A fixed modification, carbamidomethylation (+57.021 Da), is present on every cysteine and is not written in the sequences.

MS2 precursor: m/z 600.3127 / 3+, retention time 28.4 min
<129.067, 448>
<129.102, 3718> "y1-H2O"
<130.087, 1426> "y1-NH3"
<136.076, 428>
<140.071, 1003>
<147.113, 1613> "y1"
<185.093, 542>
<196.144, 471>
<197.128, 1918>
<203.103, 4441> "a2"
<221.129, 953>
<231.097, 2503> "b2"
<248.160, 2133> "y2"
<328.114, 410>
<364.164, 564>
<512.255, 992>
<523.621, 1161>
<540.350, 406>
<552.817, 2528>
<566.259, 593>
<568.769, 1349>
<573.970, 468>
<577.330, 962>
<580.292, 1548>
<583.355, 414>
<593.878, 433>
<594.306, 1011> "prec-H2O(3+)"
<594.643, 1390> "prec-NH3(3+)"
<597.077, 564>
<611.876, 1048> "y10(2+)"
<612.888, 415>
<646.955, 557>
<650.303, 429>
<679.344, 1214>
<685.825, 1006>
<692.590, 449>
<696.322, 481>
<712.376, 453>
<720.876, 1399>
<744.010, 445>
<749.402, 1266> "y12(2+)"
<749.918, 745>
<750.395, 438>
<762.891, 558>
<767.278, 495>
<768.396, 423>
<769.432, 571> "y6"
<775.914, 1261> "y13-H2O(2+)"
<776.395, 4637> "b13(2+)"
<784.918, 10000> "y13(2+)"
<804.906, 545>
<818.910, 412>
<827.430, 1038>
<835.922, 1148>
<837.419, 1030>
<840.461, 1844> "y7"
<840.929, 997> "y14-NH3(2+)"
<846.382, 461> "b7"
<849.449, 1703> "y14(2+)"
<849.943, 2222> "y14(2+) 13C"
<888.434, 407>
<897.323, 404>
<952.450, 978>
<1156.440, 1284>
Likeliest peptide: TEACDRLLAHRVETK (99%)
Monoisotopic mass: 1797.9156 Da
Share of listed intensity explained: 56%
Taxon: Homo sapiens
Measured neutral mass: 1797.916 Da
Order not shown by the fragments: C4-D5, R6-L7, H10-E13

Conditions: Species sampled: Homo sapiens. Proteins were subjected to digestion with trypsin. For these spectra the fragmentation method was HCD.